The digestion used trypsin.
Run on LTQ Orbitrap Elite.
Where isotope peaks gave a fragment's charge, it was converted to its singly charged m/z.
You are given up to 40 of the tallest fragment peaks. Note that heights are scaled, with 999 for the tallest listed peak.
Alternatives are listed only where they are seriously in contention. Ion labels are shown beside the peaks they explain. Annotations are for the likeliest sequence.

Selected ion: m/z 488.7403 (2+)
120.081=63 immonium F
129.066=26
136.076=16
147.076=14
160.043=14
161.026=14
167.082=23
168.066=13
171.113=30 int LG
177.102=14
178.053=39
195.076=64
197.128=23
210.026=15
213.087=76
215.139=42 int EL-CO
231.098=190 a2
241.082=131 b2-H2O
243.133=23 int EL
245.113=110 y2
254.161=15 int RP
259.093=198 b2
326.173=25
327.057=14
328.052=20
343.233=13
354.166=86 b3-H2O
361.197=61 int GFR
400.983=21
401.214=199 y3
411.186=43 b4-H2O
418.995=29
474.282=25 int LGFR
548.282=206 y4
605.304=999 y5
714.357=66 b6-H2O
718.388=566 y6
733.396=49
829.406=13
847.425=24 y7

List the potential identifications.
EELGFRPE
Confidence in the match: 0.99

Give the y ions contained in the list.
y2, y3, y4, y5, y6 and y7.